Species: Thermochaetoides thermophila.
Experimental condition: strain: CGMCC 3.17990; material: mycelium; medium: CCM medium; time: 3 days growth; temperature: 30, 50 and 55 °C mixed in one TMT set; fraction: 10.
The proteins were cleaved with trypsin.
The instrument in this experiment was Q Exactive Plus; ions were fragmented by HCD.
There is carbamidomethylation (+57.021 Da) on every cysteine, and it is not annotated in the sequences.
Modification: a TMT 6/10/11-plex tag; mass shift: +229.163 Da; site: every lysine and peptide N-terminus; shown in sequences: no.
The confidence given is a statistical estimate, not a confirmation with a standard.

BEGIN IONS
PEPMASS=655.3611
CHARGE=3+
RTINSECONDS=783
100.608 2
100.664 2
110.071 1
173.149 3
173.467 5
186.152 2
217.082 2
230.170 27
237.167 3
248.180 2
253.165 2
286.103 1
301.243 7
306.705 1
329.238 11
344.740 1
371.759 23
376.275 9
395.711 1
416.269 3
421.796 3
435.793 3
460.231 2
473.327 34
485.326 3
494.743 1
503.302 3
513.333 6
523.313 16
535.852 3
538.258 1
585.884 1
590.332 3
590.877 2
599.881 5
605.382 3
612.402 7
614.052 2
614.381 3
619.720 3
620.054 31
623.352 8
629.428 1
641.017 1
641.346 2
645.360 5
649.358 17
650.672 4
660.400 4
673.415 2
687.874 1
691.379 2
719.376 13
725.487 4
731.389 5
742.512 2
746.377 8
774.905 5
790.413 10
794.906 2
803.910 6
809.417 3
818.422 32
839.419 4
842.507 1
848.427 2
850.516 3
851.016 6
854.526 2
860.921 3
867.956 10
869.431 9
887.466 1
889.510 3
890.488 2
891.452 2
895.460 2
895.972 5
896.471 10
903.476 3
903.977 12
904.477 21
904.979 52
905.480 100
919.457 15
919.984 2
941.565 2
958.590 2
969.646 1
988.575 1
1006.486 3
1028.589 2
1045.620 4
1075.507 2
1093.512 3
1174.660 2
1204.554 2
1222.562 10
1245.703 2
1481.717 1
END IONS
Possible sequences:
1. VSSSEAESSELRPK - 0.99
PTMs: only the fixed ones
Calculated mass: 1963.0628 Da
Precursor mass error: -0.7 ppm
Matched intensity: 45%
Cleavages seen: 13 of 13
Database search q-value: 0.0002
From protein: Fe2OG dioxygenase domain-containing protein (CTHT_0047190, G0S9U3)
Species: Chaetomium thermophilum
Observed mass: 1963.061 Da
Fragment matches: y(1) (376.275), y(2) (473.327), y(2)^2 (237.167), y(3) (629.428), y(4) (742.512), y(4)^2 (371.759), y(6) (958.590), y(7) (1045.620), y(7)^2 (523.313), y(8) (1174.660), y(9) (1245.703), y(9)^2 (623.352), y(10)^2 (687.874), y(11)^2 (731.389), y(12)^2 (774.905), y(13)^2 (818.422), b(1) (329.238), b(2) (416.269), b(3) (503.302), b(4) (590.332), b(5) (719.376), b(6) (790.413), b(7) (919.457), b(8) (1006.486), b(9) (1093.512), b(10) (1222.562), b(12)^2 (746.377), b(13)^2 (794.906), y(3)-17 (612.402), y(3)-17^2 (306.705), y(4)-17 (725.487), y(5)-17 (854.526), y(6)-17 (941.565), y(7)-17 (1028.589), y(13)-18^2 (809.417), b(9)-18 (1075.507), b(10)-18 (1204.554), a(1) (301.243), a(5) (691.379), precursor-18^3 (649.358), int. SE (217.082), intact tag (230.170)